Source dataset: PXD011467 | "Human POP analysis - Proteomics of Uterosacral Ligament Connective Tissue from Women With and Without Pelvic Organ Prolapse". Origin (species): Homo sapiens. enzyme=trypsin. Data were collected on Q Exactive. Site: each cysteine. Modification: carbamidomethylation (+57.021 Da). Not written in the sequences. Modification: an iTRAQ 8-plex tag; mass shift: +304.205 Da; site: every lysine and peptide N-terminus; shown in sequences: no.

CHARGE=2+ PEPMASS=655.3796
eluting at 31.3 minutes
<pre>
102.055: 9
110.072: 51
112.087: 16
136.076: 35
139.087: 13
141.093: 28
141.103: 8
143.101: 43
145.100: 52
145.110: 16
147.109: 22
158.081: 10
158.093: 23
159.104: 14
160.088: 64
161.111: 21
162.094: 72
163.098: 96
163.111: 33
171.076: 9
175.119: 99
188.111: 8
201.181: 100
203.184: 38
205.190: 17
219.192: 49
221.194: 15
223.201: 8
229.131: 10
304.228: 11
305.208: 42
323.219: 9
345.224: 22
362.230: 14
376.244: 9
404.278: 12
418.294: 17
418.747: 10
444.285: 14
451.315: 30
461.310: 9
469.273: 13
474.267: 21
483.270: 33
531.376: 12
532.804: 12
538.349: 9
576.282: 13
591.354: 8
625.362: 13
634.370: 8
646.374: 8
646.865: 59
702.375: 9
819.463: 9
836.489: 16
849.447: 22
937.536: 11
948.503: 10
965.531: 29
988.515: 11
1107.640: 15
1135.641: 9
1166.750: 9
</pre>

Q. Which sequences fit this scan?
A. RFVEQ[Deamidated]VAR (confident)

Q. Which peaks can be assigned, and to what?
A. 102.055 (immonium E), 112.087 (immonium R-NH3), 158.093 (y1-NH3), 175.119 (y1), 229.131 (y2-NH3), 345.224 (y3), 418.747 (b4(2+)), 461.310 (b1), 474.267 (y4), 483.270 (b5(2+)), 532.804 (b6(2+)), 591.354 (b2-NH3), 646.374 (precursor-H2O(2+)), 646.865 (precursor-NH3(2+)), 702.375 (y6), 819.463 (b4-NH3), 836.489 (b4), 849.447 (y7), 937.536 (a5), 948.503 (b5-NH3), 965.531 (b5), 1107.640 (a7), 1135.641 (b7)

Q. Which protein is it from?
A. Collagen alpha-2(VI) chain (COL6A2, P12110), residues 854 to 861.